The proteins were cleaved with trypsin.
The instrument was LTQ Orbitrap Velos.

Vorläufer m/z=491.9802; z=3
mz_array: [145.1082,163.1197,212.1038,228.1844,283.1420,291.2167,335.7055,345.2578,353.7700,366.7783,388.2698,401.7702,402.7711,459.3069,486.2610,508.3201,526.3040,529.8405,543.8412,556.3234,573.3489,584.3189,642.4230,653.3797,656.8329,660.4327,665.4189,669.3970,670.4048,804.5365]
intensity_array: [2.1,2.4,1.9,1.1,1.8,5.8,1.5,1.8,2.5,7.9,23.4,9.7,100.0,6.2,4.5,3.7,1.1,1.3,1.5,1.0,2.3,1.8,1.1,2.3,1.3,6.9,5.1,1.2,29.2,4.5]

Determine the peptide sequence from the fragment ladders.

The neutral mass calculated from the precursor m/z 491.9802 and charge 3+ is 1472.919 Da.

Series: y; read from: C-terminus; start: water plus a proton (19.018):
y1 291.2167: +272.1989 = K(+144.10)
y2 388.2698: +97.0531 = P
y3 459.3069: +71.0371 = A
y4 573.3489: +114.0420 = N
y5 670.4048: +97.0559 = P
Last y ion to whole peptide (MH+): 803.52 = residues not identified by this step

These steps get as far as {803.52}PNAPK(+144.10), leaving the gaps open.

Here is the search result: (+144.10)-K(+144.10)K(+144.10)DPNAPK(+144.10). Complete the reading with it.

803.52 = (+144.10)-K(+144.10)K(+144.10)D (calculated 803.523)
Calculated mass 1472.916 Da; observed 1472.919 Da.

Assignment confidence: almost certain
Peak labels: {"y1": 291.2167, "y2": 388.2698, "y3": 459.3069, "y4": 573.3489, "y5": 670.4048, "y5²⁺": 335.7055, "b2²⁺": 345.2578, "b3": 804.5365, "b3²⁺": 402.7711, "b5²⁺": 508.3201, "b6²⁺": 543.8412, "y4-NH3": 556.3234, "y5-NH3": 653.3797, "int. PN": 212.1038, "int. PNA": 283.1420}